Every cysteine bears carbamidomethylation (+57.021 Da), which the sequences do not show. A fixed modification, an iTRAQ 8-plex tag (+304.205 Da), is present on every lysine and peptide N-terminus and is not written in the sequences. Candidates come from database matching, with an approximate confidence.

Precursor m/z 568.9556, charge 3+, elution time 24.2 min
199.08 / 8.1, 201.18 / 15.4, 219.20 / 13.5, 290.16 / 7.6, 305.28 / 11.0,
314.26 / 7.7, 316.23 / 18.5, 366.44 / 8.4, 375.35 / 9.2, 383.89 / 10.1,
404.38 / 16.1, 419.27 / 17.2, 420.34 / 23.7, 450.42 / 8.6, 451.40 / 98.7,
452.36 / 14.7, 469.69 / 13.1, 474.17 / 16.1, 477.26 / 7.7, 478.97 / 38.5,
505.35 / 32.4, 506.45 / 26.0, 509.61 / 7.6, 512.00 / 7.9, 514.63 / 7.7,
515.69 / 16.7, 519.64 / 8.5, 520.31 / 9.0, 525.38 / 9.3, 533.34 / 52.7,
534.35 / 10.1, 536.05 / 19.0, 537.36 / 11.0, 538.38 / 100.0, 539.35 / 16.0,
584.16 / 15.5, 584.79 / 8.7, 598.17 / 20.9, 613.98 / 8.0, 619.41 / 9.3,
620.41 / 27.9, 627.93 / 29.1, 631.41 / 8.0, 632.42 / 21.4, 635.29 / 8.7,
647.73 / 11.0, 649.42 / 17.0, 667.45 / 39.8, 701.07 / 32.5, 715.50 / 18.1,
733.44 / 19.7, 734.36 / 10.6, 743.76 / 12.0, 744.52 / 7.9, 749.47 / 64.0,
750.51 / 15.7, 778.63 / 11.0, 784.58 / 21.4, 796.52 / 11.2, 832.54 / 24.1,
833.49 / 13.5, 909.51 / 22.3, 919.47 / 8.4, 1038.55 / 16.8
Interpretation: DLSECEESK (0.99)
Theoretical neutral mass: 1703.8497 Da; Precursor error: -2.8 ppm; Explained intensity: 53%; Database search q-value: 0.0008; Precursor neutral mass: 1703.845 Da
Ion assignments:
366.44 b4-H2O++
375.35 b4++
420.34 b1
451.40 y1
452.36 y1 M+1
478.97 y5++
505.35 a2
533.34 b2
534.35 b2 M+1
538.38 y2
539.35 y2 M+1
620.41 b3
627.93 b8++
649.42 y3-H2O
667.45 y3
749.47 b4
750.51 b4 M+1
796.52 y4
909.51 b5
1038.55 b6

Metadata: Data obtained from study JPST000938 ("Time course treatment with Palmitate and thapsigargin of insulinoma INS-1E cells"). The sample was taken from Rattus rattus. Cleaved with trypsin. These are CID spectra acquired on LTQ Orbitrap Velos. Fragment m/z values are accurate only to about 0.5.